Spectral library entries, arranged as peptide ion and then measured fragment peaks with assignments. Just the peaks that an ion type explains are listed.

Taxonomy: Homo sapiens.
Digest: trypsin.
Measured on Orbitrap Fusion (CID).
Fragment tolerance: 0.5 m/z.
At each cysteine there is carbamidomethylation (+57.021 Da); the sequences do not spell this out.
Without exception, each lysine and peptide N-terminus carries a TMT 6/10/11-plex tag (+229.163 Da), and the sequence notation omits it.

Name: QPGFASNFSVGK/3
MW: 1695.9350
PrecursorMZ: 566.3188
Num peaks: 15
376.31 27 y1
377.28 4 y1 M+1
433.32 69 y2
434.27 9 y2 M+1
532.31 13 y3
533.28 4 y3 M+1
539.97 66 b8(2+)
560.30 12 p-H2O(3+)
574.76 13 b9-H2O(2+) or b9-NH3(2+)
583.47 16 b9(2+)
619.26 19 y4
624.06 100 b10-H2O(2+)
632.84 17 b10(2+)
661.47 14 b11(2+) or y11-H2O(2+)
730.30 4 b5
Conf.: very high, 99%

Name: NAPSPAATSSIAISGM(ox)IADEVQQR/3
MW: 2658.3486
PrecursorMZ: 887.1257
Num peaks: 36
303.26 15 y2
415.36 15 b2
431.34 86 y3
432.30 11 y3 M+1
599.41 28 b4
649.71 100 b12(2+)
659.37 29 y5
660.38 10 y5 M+1
706.03 55 b13(2+)
749.59 44 b14(2+)
767.40 21 b6
769.04 22 b15-H2O(2+)
838.38 24 b7
842.58 11 b16-H2O(2+)
845.56 68 y7
851.73 36 b16(2+)
899.06 10 b17-H2O(2+)
908.05 30 b17(2+)
939.41 20 b8
943.60 51 b18(2+)
947.20 13 y18(2+)
958.62 30 y8
1026.41 12 b9
1056.57 20 b20-H2O(2+)
1106.11 30 b21-H2O(2+)
1115.43 71 b21(2+)
1170.27 19 b22-H2O(2+)
1243.28 43 b23(2+)
1249.37 33 y11
1250.50 13 y11 M+1
1297.52 33 b12
1298.67 13 b12 M+1
1362.59 11 y12
1410.71 89 b13
1411.69 41 b13 M+1
1497.88 18 b14
Conf.: very high, 99%

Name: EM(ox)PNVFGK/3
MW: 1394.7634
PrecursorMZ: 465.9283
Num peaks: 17
290.91 30 y3(2+)
340.19 3 y4(2+)
359.32 21 b4(2+) or b1
376.25 7 y1
408.88 100 b5(2+)
415.32 3 y2-H2O
433.25 40 y2
434.27 6 y2 M+1
482.61 19 b6(2+)
506.28 4 b2
563.32 2 y3-NH3
580.34 38 y3
581.31 8 y3 M+1
699.30 3 b4-H2O
717.31 3 b4
816.28 17 b5
817.44 4 b5 M+1
Conf.: very high, 99%

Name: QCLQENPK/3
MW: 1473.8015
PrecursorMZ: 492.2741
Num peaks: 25
237.27 36 y2(2+)
294.48 15 y3(2+)
316.27 28 b3(2+)
358.74 18 y4(2+)
376.30 15 y1
377.43 3 y1 M+1
380.37 27 b4(2+)
444.93 51 b5(2+)
473.36 100 y2
474.45 16 y2 M+1
479.50 27 y6(2+)
486.38 39 p-H2O(3+)
518.22 19 b2
519.22 4 b2 M+1
587.33 17 y3
588.30 4 y3 M+1
631.26 34 b3
632.36 8 b3 M+1
699.33 12 y4-NH3
700.35 3 y4-NH3 M+1
716.29 7 y4
759.27 32 b4
760.36 7 b4 M+1
888.31 9 b5
889.22 4 b5 M+1
Conf.: very high, 99%